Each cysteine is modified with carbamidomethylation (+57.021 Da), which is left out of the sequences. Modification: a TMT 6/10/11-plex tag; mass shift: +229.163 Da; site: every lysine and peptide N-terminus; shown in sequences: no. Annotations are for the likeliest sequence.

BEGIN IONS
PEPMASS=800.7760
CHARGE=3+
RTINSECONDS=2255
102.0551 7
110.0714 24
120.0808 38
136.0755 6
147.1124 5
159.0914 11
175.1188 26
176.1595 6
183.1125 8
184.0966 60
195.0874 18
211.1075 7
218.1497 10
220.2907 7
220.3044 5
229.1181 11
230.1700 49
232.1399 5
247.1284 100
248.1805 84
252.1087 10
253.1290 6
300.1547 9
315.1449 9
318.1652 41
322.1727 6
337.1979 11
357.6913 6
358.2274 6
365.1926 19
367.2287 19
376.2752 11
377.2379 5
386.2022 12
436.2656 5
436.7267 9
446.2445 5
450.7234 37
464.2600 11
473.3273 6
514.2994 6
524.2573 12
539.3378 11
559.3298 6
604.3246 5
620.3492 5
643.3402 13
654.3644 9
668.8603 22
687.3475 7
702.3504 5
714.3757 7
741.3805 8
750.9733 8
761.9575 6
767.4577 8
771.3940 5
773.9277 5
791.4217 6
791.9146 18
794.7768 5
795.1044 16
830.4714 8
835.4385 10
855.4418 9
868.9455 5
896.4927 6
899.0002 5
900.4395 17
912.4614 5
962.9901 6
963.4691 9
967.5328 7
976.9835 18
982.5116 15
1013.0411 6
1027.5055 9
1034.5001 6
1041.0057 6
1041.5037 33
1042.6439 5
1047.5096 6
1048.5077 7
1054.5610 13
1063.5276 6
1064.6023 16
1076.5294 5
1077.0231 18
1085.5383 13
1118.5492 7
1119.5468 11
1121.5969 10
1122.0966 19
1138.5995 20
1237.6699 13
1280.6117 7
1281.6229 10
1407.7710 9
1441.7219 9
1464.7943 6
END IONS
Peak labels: 175.1188 y1, 604.3246 y5, 741.3805 y6, 1064.6023 y9, 761.9575 y11 2+, 377.2379 b1, 668.8603 b7 2+, 773.9277 b9 2+, 830.4714 b10 2+, 899.0002 b11 2+, 794.7768 parent-H2O 3+, 795.1044 parent-NH3 3+, 102.0551 imm(E), 110.0714 imm(H), 120.0808 imm(F), 230.1700 whole tag
Peptide call: FNEEETKPLLHAMQVR
Assignment confidence: fairly confident
Modifications: only the fixed ones
Calculated monoisotopic mass: 2399.3037 Da
Mass error: +1.0 ppm
Explained intensity: 19%
Bond coverage: 7 of 15
Order not shown by the fragments: N2-E5, T6-K7, P8-L9, A12-V15

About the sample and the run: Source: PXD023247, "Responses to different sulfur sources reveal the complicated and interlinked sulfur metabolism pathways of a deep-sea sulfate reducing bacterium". The origin of the sample is Oceanidesulfovibrio marinus. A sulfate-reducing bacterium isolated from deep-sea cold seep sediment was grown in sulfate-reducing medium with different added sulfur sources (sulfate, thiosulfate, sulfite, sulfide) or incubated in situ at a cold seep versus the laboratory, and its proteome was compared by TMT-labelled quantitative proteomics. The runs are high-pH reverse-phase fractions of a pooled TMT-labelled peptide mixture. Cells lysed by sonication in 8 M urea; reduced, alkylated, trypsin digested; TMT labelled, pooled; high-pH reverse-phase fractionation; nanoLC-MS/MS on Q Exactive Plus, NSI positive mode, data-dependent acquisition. The peptides result from digestion with trypsin. MS instrument: Q Exactive Plus | fragmentation: HCD.